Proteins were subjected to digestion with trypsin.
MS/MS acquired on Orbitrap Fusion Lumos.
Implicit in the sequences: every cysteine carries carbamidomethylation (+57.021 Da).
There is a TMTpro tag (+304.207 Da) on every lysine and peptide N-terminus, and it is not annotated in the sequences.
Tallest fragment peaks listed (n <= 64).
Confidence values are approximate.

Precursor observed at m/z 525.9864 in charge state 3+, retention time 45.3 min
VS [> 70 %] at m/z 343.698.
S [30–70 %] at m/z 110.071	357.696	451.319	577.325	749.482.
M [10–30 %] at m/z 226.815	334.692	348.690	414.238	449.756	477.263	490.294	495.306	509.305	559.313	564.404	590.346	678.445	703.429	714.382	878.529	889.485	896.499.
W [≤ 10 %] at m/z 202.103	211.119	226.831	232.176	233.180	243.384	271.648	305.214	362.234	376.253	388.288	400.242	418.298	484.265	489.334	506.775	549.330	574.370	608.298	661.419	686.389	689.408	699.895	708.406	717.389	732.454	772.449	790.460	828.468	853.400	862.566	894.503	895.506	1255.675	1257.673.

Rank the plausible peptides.
GQSHLANLK, probability 99%

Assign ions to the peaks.
ion	m/z
b4++	357.696
b3	577.325
immonium H	110.071
y1	451.319
y4	749.482
b2	490.294
b4-H2O++	348.690
y3	678.445
b4	714.382
y2	564.404
b5++	414.238
b6++	449.756
b3-H2O	559.313
b7++	506.775
tag ion	305.214
a3	549.330
b1	362.234
a4	686.389
y5	862.566
y4-NH3	732.454
y3-NH3	661.419

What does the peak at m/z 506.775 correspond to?
That's b7++ at m/z 506.775, in other words the first 7 residues (GQSHLAN), charge 2+.